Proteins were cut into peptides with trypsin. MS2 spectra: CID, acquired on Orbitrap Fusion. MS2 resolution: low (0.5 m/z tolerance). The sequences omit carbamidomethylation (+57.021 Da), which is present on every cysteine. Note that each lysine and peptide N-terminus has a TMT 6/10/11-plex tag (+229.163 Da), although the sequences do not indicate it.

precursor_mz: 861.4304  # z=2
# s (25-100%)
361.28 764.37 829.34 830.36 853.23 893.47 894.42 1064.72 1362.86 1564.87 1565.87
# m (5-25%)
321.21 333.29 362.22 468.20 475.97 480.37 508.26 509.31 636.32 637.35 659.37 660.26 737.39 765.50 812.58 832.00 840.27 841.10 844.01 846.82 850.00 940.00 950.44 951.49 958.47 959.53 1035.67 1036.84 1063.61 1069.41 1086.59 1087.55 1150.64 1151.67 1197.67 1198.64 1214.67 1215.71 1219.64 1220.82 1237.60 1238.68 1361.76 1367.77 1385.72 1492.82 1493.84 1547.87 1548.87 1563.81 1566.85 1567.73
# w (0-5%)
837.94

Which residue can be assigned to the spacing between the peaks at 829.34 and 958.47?
The interval measures 129.13 and matches glutamate (E), residue mass 129.04.

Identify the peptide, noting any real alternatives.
{"MFQQEGISSFYR": "very strong"}

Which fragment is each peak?
321.21 = y2-NH3+, 333.29 = a1+, 361.28 = b1+, 362.22 = b1+ 13C, 468.20 = y3-NH3+, 480.37 = a2+, 508.26 = b2+, 509.31 = b2+ 13C, 636.32 = b3+, 659.37 = y5+, 660.26 = y5+ 13C, 764.37 = b4+, 829.34 = y7+, 893.47 = b5+, 950.44 = b6+, 958.47 = y8+, 1063.61 = b7+, 1086.59 = y9+, 1150.64 = b8+, 1197.67 = y10-NH3+, 1198.64 = y10-NH3+ 13C, 1214.67 = y10+, 1219.64 = b9-H2O+, 1237.60 = b9+, 1361.76 = y11+, 1367.77 = b10-NH3+, 1547.87 = b11+